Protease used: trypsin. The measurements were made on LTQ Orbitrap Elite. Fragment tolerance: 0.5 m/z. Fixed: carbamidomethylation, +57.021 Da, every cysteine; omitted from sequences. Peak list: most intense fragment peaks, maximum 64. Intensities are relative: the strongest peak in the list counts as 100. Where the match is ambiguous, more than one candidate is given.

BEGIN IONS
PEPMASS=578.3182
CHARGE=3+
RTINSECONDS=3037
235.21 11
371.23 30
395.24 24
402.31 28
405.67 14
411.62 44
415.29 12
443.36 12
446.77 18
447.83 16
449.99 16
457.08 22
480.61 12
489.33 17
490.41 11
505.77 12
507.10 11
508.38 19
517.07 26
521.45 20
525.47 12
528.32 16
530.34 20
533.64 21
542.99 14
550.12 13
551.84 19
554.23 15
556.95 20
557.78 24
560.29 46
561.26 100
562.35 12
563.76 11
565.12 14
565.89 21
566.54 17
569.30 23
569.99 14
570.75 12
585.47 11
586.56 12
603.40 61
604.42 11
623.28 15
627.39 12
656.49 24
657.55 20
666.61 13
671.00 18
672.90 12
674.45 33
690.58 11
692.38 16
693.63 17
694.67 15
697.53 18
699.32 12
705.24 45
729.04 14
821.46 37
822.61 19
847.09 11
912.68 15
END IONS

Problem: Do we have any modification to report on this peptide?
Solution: The answer is no.

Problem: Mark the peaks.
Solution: 402.31 y4 | 489.33 y5 +S | 603.40 y6 +N | 674.45 y7 +A | 821.46 y8 +F | 411.62 y8(2+) | 446.77 y9(2+) +A | 528.32 b5 | 627.39 b6 +V | 912.68 b9 +TIA | 457.08 b9(2+) | 530.34 b10(2+) +F | 565.89 b11(2+) +A | 666.61 b13(2+) +NS | 604.42 y6+i | 822.61 y8+i

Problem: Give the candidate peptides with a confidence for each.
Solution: VKDQGVTIAFANSGGLR (0.99)

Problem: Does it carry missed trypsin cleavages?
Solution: It contains 1, located after K2.

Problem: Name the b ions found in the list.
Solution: b5, b6, b9, b10, b11 and b13.